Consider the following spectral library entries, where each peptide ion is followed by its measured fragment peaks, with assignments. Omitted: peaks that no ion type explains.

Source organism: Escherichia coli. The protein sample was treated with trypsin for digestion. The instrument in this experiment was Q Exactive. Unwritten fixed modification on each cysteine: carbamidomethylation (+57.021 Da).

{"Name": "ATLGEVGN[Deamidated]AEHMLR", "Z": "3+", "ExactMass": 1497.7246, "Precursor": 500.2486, "peak_list": [[104.053, 50, "imm(M)"], [143.118, 17, "internal LG-CO"], [145.097, 69, "a_2"], [155.081, 23, "b_2-H2O"], [159.076, 31, "internal GE-CO"], [171.113, 39, "internal LG"], [173.092, 66, "b_2"], [175.119, 32, "y_1"], [187.071, 65, "internal GE"], [187.143, 43, "internal TL-CO"], [215.139, 22, "internal TL"], [268.165, 21, "b_3-H2O"], [286.139, 16, "internal GEV"], [288.203, 18, "y_2"], [300.155, 35, "internal LGE"], [419.244, 29, "y_3"], [556.301, 26, "y_4"], [685.342, 33, "y_5"], [756.384, 36, "y_6"], [871.406, 33, "y_7"], [928.428, 100, "y_8"], [1027.489, 19, "y_9"]]}
Confidence in the match: 0.99

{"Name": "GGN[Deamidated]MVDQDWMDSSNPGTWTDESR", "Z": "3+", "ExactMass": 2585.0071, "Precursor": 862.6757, "peak_list": [[203.066, 9, "internal DS"], [230.077, 57, "b_3"], [244.093, 8, "internal DQ"], [247.073, 9, "internal N[Deamidated]M"], [256.129, 7, "internal PGT"], [262.150, 26, "y_2"], [302.112, 7, "internal DW"], [359.119, 8, "internal DQD"], [361.117, 18, "b_4"], [391.192, 25, "y_3"], [432.188, 15, "a_5"], [460.186, 19, "b_5"], [506.221, 14, "y_4"], [607.268, 51, "y_5"], [793.352, 42, "y_6"], [894.395, 18, "y_7"], [951.415, 26, "y_8"], [1030.461, 25, "y_9-H2O"], [1048.470, 100, "y_9"]]}
Confidence in the match: 0.95

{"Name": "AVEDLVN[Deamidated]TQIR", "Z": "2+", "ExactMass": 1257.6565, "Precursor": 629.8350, "peak_list": [[101.071, 13, "imm(Q)"], [102.055, 13, "imm(E)"], [143.118, 100, "a_2"], [171.112, 59, "b_2"], [175.119, 21, "y_1"], [201.122, 12, "internal VE-CO"], [227.066, 3, "internal ED-H2O"], [229.118, 12, "internal VE"], [230.114, 6, "internal TQ"], [245.077, 14, "internal ED"], [300.156, 9, "b_3"], [340.150, 5, "internal EDL-H2O"], [344.143, 6, "internal VED"], [358.161, 9, "internal EDL"], [415.182, 20, "b_4"], [500.275, 3, "a_5"], [517.309, 39, "y_4"], [528.265, 8, "b_5"], [632.335, 57, "y_5"], [731.404, 44, "y_6"], [844.483, 11, "y_7"], [959.518, 12, "y_8"], [1088.556, 16, "y_9"]]}
Confidence in the match: 0.99

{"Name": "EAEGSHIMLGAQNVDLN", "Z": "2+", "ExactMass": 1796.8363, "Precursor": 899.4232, "peak_list": [[129.066, 11, "internal GA"], [133.061, 100, "y_1"], [183.077, 13, "b_2-H2O"], [186.123, 37, "internal NV-CO"], [201.086, 14, "b_2"], [214.119, 60, "internal NV"], [229.118, 40, "y_2-NH3"], [243.108, 42, "internal QN"], [246.145, 49, "y_2"], [329.144, 48, "internal NVD"], [361.171, 12, "y_3"], [593.231, 12, "b_6-H2O"], [706.315, 20, "b_7-H2O"], [724.322, 14, "b_7"], [837.361, 21, "b_8-H2O"], [855.367, 64, "b_8"], [968.440, 70, "b_9"], [1007.461, 15, "b_10-H2O"], [1025.465, 34, "b_10"], [1096.494, 31, "b_11"], [1224.571, 46, "b_12"], [1552.702, 20, "b_15"]]}
Confidence in the match: 0.99

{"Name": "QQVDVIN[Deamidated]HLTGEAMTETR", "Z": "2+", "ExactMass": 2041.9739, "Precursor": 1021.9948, "peak_list": [[175.119, 24, "y_1"], [201.087, 23, "internal EA"], [239.114, 11, "b_2-H2O"], [240.098, 42, "b_2-NH3"], [257.124, 30, "b_2"], [276.167, 28, "y_2"], [314.173, 9, "internal VDV"], [338.182, 10, "b_3-H2O"], [339.167, 14, "b_3-NH3"], [453.210, 33, "b_4-H2O"], [454.191, 54, "b_4-NH3"], [552.279, 9, "b_5-H2O"], [553.260, 27, "b_5-NH3"], [708.331, 28, "y_6"], [894.397, 23, "y_8"], [918.437, 13, "b_8-NH3"], [995.447, 30, "y_9"], [1108.535, 28, "y_10"], [1245.591, 60, "y_11"], [1360.623, 100, "y_12"], [1473.682, 43, "y_13"], [1687.790, 11, "y_15"]]}
Confidence in the match: 0.99